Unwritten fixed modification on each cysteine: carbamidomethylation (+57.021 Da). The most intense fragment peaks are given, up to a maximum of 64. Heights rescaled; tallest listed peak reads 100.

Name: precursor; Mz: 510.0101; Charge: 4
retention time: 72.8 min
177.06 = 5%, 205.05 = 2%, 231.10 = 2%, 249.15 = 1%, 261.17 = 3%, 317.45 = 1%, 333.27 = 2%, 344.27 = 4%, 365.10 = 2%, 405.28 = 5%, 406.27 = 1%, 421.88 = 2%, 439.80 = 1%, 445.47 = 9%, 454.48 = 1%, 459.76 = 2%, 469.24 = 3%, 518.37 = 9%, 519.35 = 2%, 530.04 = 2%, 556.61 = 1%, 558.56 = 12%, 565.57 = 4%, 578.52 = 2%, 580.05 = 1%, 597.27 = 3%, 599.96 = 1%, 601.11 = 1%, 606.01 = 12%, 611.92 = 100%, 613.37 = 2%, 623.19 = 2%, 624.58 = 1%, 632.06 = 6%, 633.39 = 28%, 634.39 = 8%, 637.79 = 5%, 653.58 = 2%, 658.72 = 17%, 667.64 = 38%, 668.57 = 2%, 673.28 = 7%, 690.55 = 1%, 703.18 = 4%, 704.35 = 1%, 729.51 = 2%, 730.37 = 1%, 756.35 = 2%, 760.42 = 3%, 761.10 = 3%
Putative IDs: {"GFCSKLADRLNAADIRTE": "99%"}
Modified residues: only the fixed ones; Elemental formula: C85H141N27O29S; Calculated monoisotopic mass: 2036.0109 Da; Error: +0.2 ppm; Explained intensity: 70%; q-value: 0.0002; Precursor neutral mass: 2036.011 Da; Residues the ladder does not order: G1-F2, S4-K5, L6-N11, R16-E18
Identified fragments: a2 177.06; b2 205.05; y3 405.28; y3 isotope 406.27; y8²⁺ or b12³⁺ 445.47; y4 518.37; y4 isotope 519.35; y15³⁺ 558.56; y16³⁺ 611.92; b11²⁺ 632.06; y5 633.39; y5 isotope 634.39; b12²⁺ 667.64; b13²⁺ 703.18; y13²⁺ 729.51; b14²⁺ 760.42

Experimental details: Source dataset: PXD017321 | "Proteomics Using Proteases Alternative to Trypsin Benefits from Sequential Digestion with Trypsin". In terms of species, the sample is from Schizosaccharomyces pombe OY26. Recorded for this sample: strain: oy26; material: whole cell lysate; extract: in-gel digest with GluC. Cleavage enzyme: Glu-C. Mass spectrometer LTQ Orbitrap Elite, fragmentation CID. Low-resolution MS/MS; allow 0.5 m/z on fragment masses.